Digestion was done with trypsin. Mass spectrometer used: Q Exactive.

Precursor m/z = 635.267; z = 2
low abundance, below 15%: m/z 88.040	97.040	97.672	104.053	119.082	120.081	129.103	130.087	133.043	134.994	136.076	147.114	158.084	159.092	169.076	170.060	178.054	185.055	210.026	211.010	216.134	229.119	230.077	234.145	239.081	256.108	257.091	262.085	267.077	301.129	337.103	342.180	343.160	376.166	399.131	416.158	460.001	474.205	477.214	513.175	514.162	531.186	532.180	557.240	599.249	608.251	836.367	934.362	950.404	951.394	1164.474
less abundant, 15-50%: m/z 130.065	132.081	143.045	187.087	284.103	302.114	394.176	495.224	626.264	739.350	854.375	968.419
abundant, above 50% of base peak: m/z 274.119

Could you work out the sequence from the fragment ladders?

Given a precursor m/z of 635.267 and a charge of 2+, the neutral mass equals 1268.519 Da.

y ladder, read from the C-terminal end, beginning with water plus a proton (19.018):
y1 147.114: +128.096 = K
y2 234.145: +87.031 = S
y3 394.176: +160.031 = C(+57.02)
y4 495.224: +101.048 = T
y5 626.264: +131.040 = M
y6 739.350: +113.086 = L/I
y7 854.375: +115.025 = D
y8 968.419: +114.044 = N
Last y ion to MH+: 301.11 = perhaps D + W (order unknown)

b ions in order from the N-terminus, measured from a proton (1.007):
b2 302.114: +301.107 = perhaps D + W (order unknown)
b3 416.158: +114.044 = N
b4 531.186: +115.028 = D

Result: [gap 301.107]NDLMTC(+57.02)SK, incomplete where a mass is shown. Each L may be isoleucine.

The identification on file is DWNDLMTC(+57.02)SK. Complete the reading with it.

The gap of 301.107 is DW, calculated 301.106.
Whole peptide: calculated 1268.517 Da, measured 1268.519.

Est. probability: 99%
Interpreted peaks:
| m/z | ion |
|---|---|
| 274.119 | a2 |
| 968.419 | y8 |
| 495.224 | y4 |
| 302.114 | b2 |
| 626.264 | y5 |
| 284.103 | b2-H2O |
| 394.176 | y3 |
| 854.375 | y7 |
| 739.350 | y6 |
| 234.145 | y2 |
| 88.040 | a1 |
| 159.092 | imm(W) |
| 951.394 | y8-NH3 |
| 531.186 | b4 |
| 343.160 | internal NDL |
| 129.103 | y1-H2O |
| 230.077 | internal ND |
| 147.114 | y1 |
| 416.158 | b3 |
| 608.251 | y5-H2O |
| 133.043 | imm(C(cam)) |
| 477.214 | y4-H2O |
| 950.404 | y8-H2O |
| 130.087 | y1-NH3 |
| 104.053 | imm(M) |
| 262.085 | internal TC(+57.02) |
| 513.175 | b4-H2O |
| 229.119 | internal DL |
| 216.134 | y2-H2O |
| 376.166 | y3-H2O |
| 474.205 | internal NDLM |
| 514.162 | b4-NH3 |
| 836.367 | y7-H2O |
| 301.129 | internal WN |
| 399.131 | b3-NH3 |